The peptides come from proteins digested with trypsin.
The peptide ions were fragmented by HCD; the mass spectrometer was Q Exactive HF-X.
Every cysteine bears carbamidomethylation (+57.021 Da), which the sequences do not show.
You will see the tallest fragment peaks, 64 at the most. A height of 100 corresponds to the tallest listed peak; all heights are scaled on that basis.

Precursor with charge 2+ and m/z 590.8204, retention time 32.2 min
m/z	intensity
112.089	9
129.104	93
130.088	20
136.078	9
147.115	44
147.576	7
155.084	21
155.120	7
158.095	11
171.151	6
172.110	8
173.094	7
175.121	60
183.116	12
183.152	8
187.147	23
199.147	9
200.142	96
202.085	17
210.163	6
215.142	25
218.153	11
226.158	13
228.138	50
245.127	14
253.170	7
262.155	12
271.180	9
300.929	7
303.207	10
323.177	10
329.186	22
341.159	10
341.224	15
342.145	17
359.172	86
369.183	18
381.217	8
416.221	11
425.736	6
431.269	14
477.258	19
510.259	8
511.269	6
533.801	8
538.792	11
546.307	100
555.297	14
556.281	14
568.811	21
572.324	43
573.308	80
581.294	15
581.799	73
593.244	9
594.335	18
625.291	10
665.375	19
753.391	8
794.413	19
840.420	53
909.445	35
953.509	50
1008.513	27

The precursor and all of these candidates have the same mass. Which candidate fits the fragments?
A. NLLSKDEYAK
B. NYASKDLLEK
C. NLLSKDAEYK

A

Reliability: 99%
Interpreted peaks: 129.10: y1-H2O, 130.09: y1-NH3, 136.08: Imm-Y, 147.12: y1, 200.14: a2, 218.15: y2, 228.14: b2, 341.22: b3, 381.22: y3, 477.26: y8^2, 510.26: y4, 533.80: y9^2, 625.29: y5, 753.39: y6, 840.42: y7, 953.51: y8